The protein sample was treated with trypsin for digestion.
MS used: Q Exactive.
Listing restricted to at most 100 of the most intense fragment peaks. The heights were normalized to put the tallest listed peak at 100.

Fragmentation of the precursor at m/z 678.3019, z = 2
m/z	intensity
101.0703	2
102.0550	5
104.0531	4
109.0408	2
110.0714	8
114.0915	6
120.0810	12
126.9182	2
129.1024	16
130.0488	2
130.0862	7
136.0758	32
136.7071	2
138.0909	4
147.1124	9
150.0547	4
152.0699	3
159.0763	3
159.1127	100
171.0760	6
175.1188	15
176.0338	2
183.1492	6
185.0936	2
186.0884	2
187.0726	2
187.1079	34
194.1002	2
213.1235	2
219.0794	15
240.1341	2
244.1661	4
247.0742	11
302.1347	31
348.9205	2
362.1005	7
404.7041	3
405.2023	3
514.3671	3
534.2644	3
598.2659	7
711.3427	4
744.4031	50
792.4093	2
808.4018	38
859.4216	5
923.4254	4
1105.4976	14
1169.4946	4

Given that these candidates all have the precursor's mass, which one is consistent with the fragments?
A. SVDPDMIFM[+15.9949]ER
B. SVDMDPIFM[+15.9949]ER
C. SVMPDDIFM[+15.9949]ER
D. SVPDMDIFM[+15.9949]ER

Answer: B
How many b and y ions match? 6 for A, 9 for B, 5 for C and 5 for D.

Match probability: 0.99
Ion assignments: 159.1127 -> a2+, 744.4031 -> y6-CH4SO+, 808.4018 -> y6+, 187.1079 -> b2+, 302.1347 -> b3+, 175.1188 -> y1+, 219.0794 -> int DM-CO, 1105.4976 -> y9-CH4SO+, 120.0810 -> imm F, 247.0742 -> int DM, 362.1005 -> int DMD, 598.2659 -> y4+, 102.0550 -> imm E, 923.4254 -> y7+, 1169.4946 -> y9+, 104.0531 -> imm M, 711.3427 -> y5+, 534.2644 -> y4-CH4SO+, 404.7041 -> y6++